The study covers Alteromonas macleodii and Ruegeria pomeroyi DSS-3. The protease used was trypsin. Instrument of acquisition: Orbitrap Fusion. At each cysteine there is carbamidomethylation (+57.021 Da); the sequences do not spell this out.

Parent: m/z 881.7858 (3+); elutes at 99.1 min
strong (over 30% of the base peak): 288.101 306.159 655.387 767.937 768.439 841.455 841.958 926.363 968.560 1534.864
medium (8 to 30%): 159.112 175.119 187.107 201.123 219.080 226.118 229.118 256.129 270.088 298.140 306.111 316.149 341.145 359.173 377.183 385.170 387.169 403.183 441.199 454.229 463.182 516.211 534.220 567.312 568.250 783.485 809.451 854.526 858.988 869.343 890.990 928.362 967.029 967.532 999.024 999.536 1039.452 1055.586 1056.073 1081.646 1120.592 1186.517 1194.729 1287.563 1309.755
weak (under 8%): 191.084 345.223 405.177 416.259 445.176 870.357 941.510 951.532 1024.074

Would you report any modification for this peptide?
Yes, it has oxidation on M10.

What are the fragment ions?
175.12 → y1 +R
345.22 → y3 +AV
416.26 → y4 +A
655.39 → y7 +PAA
783.49 → y8 +K
854.53 → y9 +A
968.56 → y10 +N
1081.65 → y11 +I
1194.73 → y12 +L
1309.76 → y13 +D
1534.86 → y15 +PQ
767.94 → y15^2
841.46 → y16^2 +M(+15.99)
890.99 → y17^2 +V
941.51 → y18^2 +T
999.02 → y19^2 +D
219.08 → b2 +MS
306.11 → b3 +S
405.18 → b4 +V
534.22 → b5 +E
951.53 → y10-17
809.45 → y16-64^2
858.99 → y17-64^2
967.03 → y19-64^2
288.10 → b3-18
387.17 → b4-18
516.21 → b5-18
191.08 → a2
377.18 → a4
159.11 → internal SV-28
187.11 → internal SV
201.12 → internal TV
226.12 → internal PQ
229.12 → internal VE
298.14 → internal SVE-18
316.15 → internal SVE
341.15 → internal PQD
403.18 → internal SSVE
454.23 → internal PQDL
463.18 → internal DTVM(+15.99)
567.31 → internal PQDLI
768.44 → y15^2 M+1
841.96 → y16^2 M+1
967.53 → y19-64^2 M+1

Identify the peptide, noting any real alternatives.
MSSVEIDTVM(+15.99)PQDLINAKPAAAAVR - almost certain, 99%
Apparently also in the isolation window: STNGDTFLGGEDFDMR, charge 2, m/z 881.37; its peaks: y2 306.16, y4 568.25, y7 869.34, y8 926.36, y9 1039.45, y10 1186.52, y11 1287.56